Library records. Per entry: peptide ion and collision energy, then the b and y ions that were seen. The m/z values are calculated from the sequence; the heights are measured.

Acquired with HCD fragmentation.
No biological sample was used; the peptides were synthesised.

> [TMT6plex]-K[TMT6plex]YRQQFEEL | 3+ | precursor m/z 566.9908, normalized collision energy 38
132.102 709 y1+
261.145 48 y2+
294.218 97 b1++
453.800 177 b3++
517.829 209 b4++
581.858 322 b5++
655.393 274 b6++
719.914 999 b7++
784.435 564 b8++

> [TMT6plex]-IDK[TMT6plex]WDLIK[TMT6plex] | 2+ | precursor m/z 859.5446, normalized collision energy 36
343.254 230 b1+
376.276 959 y1+
458.281 430 b2+
489.360 220 y2+
558.826 450 b5++
602.444 779 y3+
615.368 240 b6++
630.908 999 y6++
671.910 130 b7++
688.421 130 y7++
717.471 220 y4+
815.539 190 b3+
903.550 210 y5+
1001.618 150 b4+
1116.645 909 b5+
1229.729 330 b6+
1260.808 260 y6+
1342.813 350 b7+
1375.835 150 y7+

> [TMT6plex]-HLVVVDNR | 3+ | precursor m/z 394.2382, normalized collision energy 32
175.119 210 y1+
184.118 80 b1++
240.660 110 b2++
289.162 569 y2+
290.194 60 b3++
339.729 10 b4++
367.229 999 b1+
404.189 230 y3+
480.313 729 b2+
503.257 460 y4+
579.382 250 b3+
602.326 569 y5+
678.450 40 b4+
701.394 90 y6+

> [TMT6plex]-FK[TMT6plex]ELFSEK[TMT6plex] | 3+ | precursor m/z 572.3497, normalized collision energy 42
367.752 160 b2++
376.276 579 y1+
377.239 240 b1+
432.273 999 b3++
488.815 360 b4++
505.318 230 y2+
562.349 220 b5++
592.350 519 y3+
605.865 90 b6++
669.905 130 y7++
670.387 160 b7++
734.497 30 b2+
739.419 370 y4+
852.503 180 y5+
863.539 100 b3+
976.623 40 b4+
981.545 110 y6+
1123.692 30 b5+
1210.724 10 b6+
1339.766 10 b7+

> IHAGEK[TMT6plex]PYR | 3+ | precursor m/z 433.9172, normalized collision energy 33
175.119 60 y1+
251.150 150 b2+
322.187 30 b3+
396.750 80 y4++
435.235 30 y3+
489.782 260 y6++
525.301 999 y7++
593.830 90 y8++

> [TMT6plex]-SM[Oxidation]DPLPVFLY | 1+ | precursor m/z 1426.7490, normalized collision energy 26
317.202 20 b1+
464.238 60 b2+
579.265 909 b3+
638.355 130 y5+
676.317 40 b4+
789.401 999 b5+
848.492 140 y7+
886.454 50 b6+
963.519 30 y8+
985.523 519 b7+
1110.554 20 y9+
1132.591 410 b8+
1245.675 659 b9+

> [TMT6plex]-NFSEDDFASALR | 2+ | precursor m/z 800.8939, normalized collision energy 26
175.119 390 y1+
288.203 30 y2+
344.213 240 b1+
446.272 40 y4+
491.282 190 b2+
517.309 70 y5+
664.378 999 y6+
707.356 130 b4+
779.405 619 y7+
822.383 549 b5+
894.432 160 y8+
937.410 899 b6+
1023.474 50 y9+
1084.479 110 b7+
1110.506 170 y10+
1155.516 130 b8+
1242.548 60 b9+
1257.575 190 y11+
1313.585 150 b10+

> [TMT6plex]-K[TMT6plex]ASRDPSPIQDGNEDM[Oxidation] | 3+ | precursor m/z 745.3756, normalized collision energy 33
166.053 568 y1+
281.080 526 y2+
294.218 21 b1++
329.736 21 b2++
373.252 11 b3++
410.123 42 y3+
451.303 74 b4++
508.816 999 b5++
524.166 32 y4+
557.343 21 b6++
581.187 42 y5+
600.859 347 b7++
649.385 63 b8++
696.214 32 y6+
705.927 547 b9++
769.956 494 b10++
824.273 42 y7+
827.470 620 b11++
855.981 200 b12++
913.002 431 b13++
977.523 379 b14++
1016.625 105 b5+
1034.410 21 y9+
1035.037 379 b15++
1218.494 42 y11+

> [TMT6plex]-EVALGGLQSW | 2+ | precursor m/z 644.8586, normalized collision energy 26
205.097 370 y1+
292.129 519 y2+
359.213 30 b1+
420.188 60 y3+
458.281 70 b2+
529.318 200 b3+
642.402 340 b4+
699.424 180 b5+
756.445 999 b6+
869.529 739 b7+
997.588 789 b8+
1084.620 230 b9+

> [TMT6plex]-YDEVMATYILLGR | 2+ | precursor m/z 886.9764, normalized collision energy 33
175.119 490 y1+
232.140 120 y2+
393.234 200 b1+
458.309 150 y4+
508.260 999 b2+
637.303 829 b3+
736.371 529 b4+
835.504 180 y7+
867.412 370 b5+
906.541 200 y8+
938.449 190 b6+
1037.581 370 y9+
1039.497 410 b7+
1136.650 200 y10+
1202.560 350 b8+
1265.692 609 y11+
1315.644 170 b9+
1380.719 410 y12+
1428.728 170 b10+

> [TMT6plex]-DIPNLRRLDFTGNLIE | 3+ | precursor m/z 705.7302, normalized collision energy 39
148.060 347 y1+
261.145 326 y2+
345.197 999 b1+
458.281 551 b2+
469.785 41 b6++
547.835 82 b7++
555.334 20 b3+
661.891 612 b9++
669.377 143 b4+
782.461 82 b5+
814.460 122 b12++
871.481 938 b13++
885.997 204 y15++
928.023 61 b14++

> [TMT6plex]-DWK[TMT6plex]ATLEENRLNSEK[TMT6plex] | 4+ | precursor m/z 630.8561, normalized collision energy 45
253.163 10 y2++
296.679 10 y3++
345.197 999 b1+
376.276 689 y1+
444.771 170 b3++
480.289 190 b4++
505.318 150 y2+
530.813 330 b5++
531.276 120 b2+
545.314 170 y7++
587.355 120 b6++
592.350 240 y3+
609.836 50 y8++
651.877 190 b7++
674.357 30 y9++
706.393 200 y4+
726.076 30 y14+++
730.899 30 y10++
773.419 60 b9++
781.423 30 y11++
816.941 60 y12++
819.477 110 y5+

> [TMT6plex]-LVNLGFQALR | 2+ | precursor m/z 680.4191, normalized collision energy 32
175.119 909 y1+
288.203 70 y2+
343.254 999 b1+
359.240 80 y3+
442.323 539 b2+
487.299 60 y4+
556.366 360 b3+
634.367 60 y5+
669.450 310 b4+
691.389 310 y6+
726.471 500 b5+
804.473 170 y7+
873.540 260 b6+
918.516 480 y8+
1001.598 210 b7+
1017.584 669 y9+
1072.635 270 b8+
1185.719 230 b9+

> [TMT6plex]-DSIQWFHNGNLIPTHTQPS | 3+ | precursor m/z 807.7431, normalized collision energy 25
106.050 41 y1+
203.103 534 y2+
331.161 55 y3+
572.293 246 b7++
629.314 246 b8++
657.825 96 b9++
673.372 110 b4+
708.355 96 y13++
714.847 205 b10++
767.368 452 y7+
771.389 616 b11++
827.931 999 b12++
859.451 137 b5+
876.457 41 b13++
880.452 55 y8+
926.981 55 b14++
995.500 96 y17++
1006.520 178 b6+
1110.063 137 b17++
1164.601 55 y11+
1278.644 82 y12+